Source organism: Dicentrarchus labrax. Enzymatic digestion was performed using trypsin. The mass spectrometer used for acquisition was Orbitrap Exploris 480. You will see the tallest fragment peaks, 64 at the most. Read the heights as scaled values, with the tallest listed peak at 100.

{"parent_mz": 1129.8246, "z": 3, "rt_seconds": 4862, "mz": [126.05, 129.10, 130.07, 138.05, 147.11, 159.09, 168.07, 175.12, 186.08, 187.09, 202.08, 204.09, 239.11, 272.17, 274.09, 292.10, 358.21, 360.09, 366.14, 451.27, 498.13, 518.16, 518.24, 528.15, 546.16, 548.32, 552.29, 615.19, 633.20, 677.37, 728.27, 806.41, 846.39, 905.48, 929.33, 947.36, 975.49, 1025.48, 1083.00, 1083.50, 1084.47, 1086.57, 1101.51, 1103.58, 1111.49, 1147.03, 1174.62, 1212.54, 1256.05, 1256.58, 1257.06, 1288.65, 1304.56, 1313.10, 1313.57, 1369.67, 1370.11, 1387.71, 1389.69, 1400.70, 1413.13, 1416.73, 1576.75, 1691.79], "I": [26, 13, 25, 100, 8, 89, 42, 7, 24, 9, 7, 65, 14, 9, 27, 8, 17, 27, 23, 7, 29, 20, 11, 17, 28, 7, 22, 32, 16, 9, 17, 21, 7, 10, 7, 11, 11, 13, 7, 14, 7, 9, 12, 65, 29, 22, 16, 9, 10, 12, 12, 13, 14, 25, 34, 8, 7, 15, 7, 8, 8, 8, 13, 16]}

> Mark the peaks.
y1 +K: 147.11
y4 +C[Carbamidomethyl]LK: 548.32
y5 +E: 677.37
y6 +E: 806.41
y7 +V: 905.48
y9 +PT: 1103.58
y9 2+: 552.29
y10 +A: 1174.62
y11 +N: 1288.65
y12 +Q: 1416.73
y13 +C[Carbamidomethyl]: 1576.75
y14 +D: 1691.79
y14 2+: 846.39
y18 2+: 1025.48
y19 2+ +D: 1083.00
y21 2+ +GA: 1147.03
y22 2+ +M: 1212.54
y23 2+ +S: 1256.05
y24 2+ +N: 1313.10
y26 2+ +SI: 1413.13
y1-H2O: 129.10
y24-NH3 2+: 1304.56
b8-NH3: 947.36
immonium W: 159.09
y19 2+ isotope: 1083.50

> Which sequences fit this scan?
C[Carbamidomethyl]DTWSINSMGADGTTVDC[Carbamidomethyl]QNAPTVEEC[Carbamidomethyl]LKK, probability 0.99

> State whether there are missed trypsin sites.
The peptide has 1, after K29.